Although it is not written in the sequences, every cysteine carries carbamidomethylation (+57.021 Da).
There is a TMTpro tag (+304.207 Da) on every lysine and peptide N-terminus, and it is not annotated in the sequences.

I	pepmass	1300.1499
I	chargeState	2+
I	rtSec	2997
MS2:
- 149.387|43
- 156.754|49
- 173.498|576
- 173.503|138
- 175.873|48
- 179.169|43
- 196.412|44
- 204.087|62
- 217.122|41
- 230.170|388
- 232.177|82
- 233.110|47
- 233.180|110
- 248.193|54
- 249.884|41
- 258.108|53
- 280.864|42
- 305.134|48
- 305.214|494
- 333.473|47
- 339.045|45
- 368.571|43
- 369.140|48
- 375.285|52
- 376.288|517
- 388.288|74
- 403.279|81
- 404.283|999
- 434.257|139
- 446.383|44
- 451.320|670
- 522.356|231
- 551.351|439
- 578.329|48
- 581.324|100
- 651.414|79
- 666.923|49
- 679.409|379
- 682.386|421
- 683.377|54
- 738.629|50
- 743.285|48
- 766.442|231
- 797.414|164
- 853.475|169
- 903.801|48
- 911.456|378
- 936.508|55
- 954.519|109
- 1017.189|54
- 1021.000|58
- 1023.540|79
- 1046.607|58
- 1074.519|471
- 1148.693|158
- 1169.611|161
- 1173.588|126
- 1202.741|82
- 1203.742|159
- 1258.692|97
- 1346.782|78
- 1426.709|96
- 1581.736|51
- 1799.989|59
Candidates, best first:
- VFQSSTSQEQVYNDCAK | confident, 99%
Modifications: only the fixed ones | Chemical formula: C99[13C]14H177N25[15N]4O38S | Precursor mass error: -1.1 ppm | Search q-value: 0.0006 | From protein: Kinesin-1 heavy chain (Kif5b, Q2PQA9) | Neutral mass: 2598.285 Da | Stretches of unproven order: S7-Q8, E9-Q10
Marked peaks: 258.108 internal-QE, 305.214 whole tag, 376.288 a1, 404.283 b1, 451.320 y1, 522.356 y2, 551.351 b2, 651.414 a3, 679.409 b3, 682.386 y3, 766.442 b4, 797.414 y4, 853.475 b5, 911.456 y5, 936.508 b6-H2O, 954.519 b6, 1023.540 b7-H2O, 1074.519 y6, 1169.611 b8, 1173.588 y7, 1426.709 b10

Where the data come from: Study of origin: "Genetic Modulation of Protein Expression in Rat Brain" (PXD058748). This sample is of Rattus norvegicus origin. Recorded for this sample: material: whole brain. Proteins were subjected to digestion with trypsin. The mass spectrometer used was Orbitrap Fusion, with HCD as the fragmentation method.